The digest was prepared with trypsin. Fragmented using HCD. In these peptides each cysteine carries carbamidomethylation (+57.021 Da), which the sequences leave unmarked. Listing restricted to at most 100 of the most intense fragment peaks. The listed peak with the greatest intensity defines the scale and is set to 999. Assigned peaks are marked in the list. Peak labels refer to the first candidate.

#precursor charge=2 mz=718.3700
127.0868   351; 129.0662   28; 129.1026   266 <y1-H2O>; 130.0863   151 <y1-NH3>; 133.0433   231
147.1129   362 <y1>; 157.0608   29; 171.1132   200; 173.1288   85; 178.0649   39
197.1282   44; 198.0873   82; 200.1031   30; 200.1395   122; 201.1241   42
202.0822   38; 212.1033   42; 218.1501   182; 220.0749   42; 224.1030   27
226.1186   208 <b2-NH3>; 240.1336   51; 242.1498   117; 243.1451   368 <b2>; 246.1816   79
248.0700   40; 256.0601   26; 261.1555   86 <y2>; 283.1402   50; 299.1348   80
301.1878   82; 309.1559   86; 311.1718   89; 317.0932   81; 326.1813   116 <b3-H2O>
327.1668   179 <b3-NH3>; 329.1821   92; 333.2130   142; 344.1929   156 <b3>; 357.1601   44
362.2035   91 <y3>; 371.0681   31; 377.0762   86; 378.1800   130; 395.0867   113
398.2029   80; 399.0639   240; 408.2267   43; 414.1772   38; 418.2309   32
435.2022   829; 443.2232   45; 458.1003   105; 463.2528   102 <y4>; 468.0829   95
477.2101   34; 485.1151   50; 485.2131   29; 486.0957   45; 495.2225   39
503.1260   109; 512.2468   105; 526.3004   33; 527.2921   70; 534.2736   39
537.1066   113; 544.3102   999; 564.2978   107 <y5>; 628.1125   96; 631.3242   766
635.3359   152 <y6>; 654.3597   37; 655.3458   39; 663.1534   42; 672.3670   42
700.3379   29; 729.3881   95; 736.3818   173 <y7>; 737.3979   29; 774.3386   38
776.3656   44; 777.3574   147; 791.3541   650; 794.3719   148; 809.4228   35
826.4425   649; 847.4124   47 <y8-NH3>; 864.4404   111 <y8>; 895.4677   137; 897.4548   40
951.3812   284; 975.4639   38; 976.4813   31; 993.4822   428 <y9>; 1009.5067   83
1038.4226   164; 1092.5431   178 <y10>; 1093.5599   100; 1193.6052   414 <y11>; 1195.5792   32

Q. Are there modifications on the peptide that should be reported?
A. Yes, it bears carbamylation on the N-terminus.

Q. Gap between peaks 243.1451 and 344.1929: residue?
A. A gap of 101.0478 fits threonine (T), residue mass 101.0477.

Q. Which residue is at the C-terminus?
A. Lysine [K].

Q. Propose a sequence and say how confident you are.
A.
* [+43.0058]-AKTVEQTATTTNK - 0.85

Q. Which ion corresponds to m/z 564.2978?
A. The peak at m/z 564.2978 comes from y5, that is, the last 5 residues (TTTNK), charge 1+.

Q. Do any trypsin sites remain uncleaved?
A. 1 altogether: after K2.

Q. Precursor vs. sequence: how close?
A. theoretical_mz=718.3730; error=-4.2 ppm.